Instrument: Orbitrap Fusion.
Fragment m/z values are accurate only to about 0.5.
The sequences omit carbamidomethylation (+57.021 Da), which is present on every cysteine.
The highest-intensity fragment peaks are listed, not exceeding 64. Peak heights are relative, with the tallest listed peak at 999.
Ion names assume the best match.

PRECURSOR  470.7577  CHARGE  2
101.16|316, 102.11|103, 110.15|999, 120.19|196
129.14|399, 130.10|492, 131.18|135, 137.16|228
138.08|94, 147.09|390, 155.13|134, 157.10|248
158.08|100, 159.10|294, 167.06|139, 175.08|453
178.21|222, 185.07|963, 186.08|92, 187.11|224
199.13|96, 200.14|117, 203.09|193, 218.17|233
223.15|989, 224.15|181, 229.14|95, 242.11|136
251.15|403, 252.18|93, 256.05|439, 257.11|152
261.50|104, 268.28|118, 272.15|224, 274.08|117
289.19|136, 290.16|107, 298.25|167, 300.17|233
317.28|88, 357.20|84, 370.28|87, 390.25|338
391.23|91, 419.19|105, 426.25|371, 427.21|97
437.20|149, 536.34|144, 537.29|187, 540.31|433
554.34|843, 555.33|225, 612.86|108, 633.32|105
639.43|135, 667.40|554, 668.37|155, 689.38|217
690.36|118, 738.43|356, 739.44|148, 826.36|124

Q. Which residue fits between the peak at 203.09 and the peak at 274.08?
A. A gap of 70.99 fits alanine (A), residue mass 71.04.

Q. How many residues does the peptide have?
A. The peptide has 8 residues.

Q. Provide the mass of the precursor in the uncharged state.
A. With 1.00728 as the proton mass, (m/z − 1.00728) × 2 = 939.501 Da.

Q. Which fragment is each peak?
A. 185.07 y1, 554.34 y4, 667.40 y5, 175.08 a2, 256.05 b3-H2O, 426.25 y3, 738.43 y6, 555.33 y4+i, 203.09 b2, 537.29 y4-NH3, 298.25 y2, 668.37 y5+i, 739.44 y6+i, 167.06 y1-H2O, 274.08 b3, 427.21 y3+i

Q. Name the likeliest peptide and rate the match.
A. DSALQQLR[+10.0083] 0.99